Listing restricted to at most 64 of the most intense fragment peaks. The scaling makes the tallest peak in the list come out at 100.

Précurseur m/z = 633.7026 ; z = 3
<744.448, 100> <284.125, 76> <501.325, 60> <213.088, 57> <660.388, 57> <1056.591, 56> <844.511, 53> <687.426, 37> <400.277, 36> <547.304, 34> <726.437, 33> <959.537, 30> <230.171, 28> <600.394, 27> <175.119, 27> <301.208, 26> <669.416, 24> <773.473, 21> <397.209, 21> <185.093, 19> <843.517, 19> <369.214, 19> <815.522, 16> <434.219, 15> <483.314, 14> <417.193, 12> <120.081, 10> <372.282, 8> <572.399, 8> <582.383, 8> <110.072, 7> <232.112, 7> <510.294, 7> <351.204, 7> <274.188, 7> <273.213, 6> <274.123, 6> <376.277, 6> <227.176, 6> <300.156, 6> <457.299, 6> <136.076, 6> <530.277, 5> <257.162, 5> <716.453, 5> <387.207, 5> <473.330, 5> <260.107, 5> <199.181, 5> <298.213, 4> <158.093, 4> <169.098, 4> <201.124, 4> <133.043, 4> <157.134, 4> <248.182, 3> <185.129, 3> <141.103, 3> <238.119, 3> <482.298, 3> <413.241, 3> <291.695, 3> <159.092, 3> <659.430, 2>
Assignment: [+229.1629]-AVTVSGVPDAIILC[+57.0215]VR [99%]
PTMs: a TMT 6/10/11-plex tag on the N-terminus and carbamidomethylation on C14; Explained intensity: 93%; Backbone bonds with an ion: 15 of 15; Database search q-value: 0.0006; Source protein: Poly(rC)-binding protein 4 (PCBP4, P57723); Residues: 149-164; Protein's organism: Homo sapiens
Peak assignments: imm(C(cam)) = 133.043 | int(AI-CO) = 157.134 | y1-NH3 = 158.093 | y1 = 175.119 | int(PD-CO) = 185.093 | int(AI) = 185.129 | int(II-CO) = 199.181 | int(VT) = 201.124 | int(PD) = 213.088 | int(II) = 227.176 | intact tag = 230.171 | int(C[+57.0215]V-CO) = 232.112 | y2-NH3 = 257.162 | int(C[+57.0215]V) = 260.107 | a1 = 273.213 | int(LC[+57.0215]) = 274.123 | y2 = 274.188 | int(PDA) = 284.125 | int(AII) = 298.213 | int(DAI) = 300.156 | b1 = 301.208 | a2 = 372.282 | int(ILC[+57.0215]) = 387.207 | int(PDAI) = 397.209 | b2 = 400.277 | int(DAII) = 413.241 | y3-NH3 = 417.193 | y3 = 434.219 | a3 = 473.330 | b3-H2O = 483.314 | b3 = 501.325 | int(PDAII) = 510.294 | y4-NH3 = 530.277 | y4 = 547.304 | a4 = 572.399 | b4-H2O = 582.383 | b4 = 600.394 | a5 = 659.430 | y5 = 660.388 | b5-H2O = 669.416 | b5 = 687.426 | a6 = 716.453 | b6-H2O = 726.437 | b6 = 744.448 | y6 = 773.473 | a7 = 815.522 | b7 = 843.517 | y7 = 844.511 | y8 = 959.537 | y9 = 1056.591

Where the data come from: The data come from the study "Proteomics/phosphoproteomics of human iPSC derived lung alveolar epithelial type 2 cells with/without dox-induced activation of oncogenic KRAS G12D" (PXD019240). The sample originates from Homo sapiens. Experimental condition: strain: iPSC line with NKX2-1 GFP and SFTPC tdTomato reporters; material: iPSC-derived alveolar epithelial type 2 cells; genotype: doxycycline-inducible KRAS G12D in AAVS1; extract: whole proteome; tmt mix: doxycycline vs vehicle. Digestion was done with trypsin. Instrument used: Q Exactive HF-X. Charge deconvolution was applied to those fragments whose charge was readable.